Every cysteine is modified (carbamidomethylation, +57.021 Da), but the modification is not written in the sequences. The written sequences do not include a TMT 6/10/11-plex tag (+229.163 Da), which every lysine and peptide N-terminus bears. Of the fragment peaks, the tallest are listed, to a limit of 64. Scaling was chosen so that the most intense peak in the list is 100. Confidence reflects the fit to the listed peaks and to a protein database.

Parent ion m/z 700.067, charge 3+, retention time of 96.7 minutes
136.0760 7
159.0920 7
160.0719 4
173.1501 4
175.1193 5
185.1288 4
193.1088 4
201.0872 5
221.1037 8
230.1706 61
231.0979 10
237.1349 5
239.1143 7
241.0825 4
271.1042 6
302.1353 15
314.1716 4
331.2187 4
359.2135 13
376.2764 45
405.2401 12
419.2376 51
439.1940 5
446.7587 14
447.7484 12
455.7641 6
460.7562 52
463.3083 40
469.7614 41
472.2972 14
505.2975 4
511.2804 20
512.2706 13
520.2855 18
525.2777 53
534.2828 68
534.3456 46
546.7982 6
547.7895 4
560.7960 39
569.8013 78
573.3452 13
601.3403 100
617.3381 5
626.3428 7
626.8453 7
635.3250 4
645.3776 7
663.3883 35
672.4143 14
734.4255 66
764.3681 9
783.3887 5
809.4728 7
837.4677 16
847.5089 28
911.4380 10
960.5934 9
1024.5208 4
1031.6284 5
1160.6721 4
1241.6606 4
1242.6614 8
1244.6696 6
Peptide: ELEVHTEALIAEASK [0.99]
Modified residues: only the fixed ones
Bonds covered: 13 of 14
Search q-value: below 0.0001
Organism: Mus musculus
Order not fixed by the main ion series: V4-H5
Fragment assignments:
185.13	int. AL
201.09	int. EA
221.10	int. HT-H2O
230.17	intact tag
231.10	int. TE
237.13	int. VH
239.11	int. HT
302.14	int. TEA
314.17	int. EAL
331.22	a1
359.21	b1
376.28	y1
419.24	b5^2
439.19	int. HTEA
460.76	b6-H2O^2
463.31	y2
469.76	b6^2
472.30	b2
525.28	b7-H2O^2
534.28	b7^2
534.35	y3
560.80	b8-H2O^2
569.80	b8^2
573.35	a3
601.34	b3
617.34	b9-H2O^2
626.34	b9^2
626.85	b9^2+i
645.38	y4-H2O
663.39	y4
734.43	y5
809.47	a5
837.47	b5
847.51	y6
960.59	y7
1031.63	y8
1160.67	y9
Probably co-isolated: FEEEFIK (2+), giving b3 635.33, b4 764.37, b5 911.44, b6 1024.52

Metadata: The sample material stems from Mus musculus. Sample conditions: material: spinal cord, Triton X-100 insoluble fraction; extract: 0.5% Triton X-100 insoluble fraction. The protein sample was treated with trypsin for digestion. Data were collected on Orbitrap Fusion Lumos.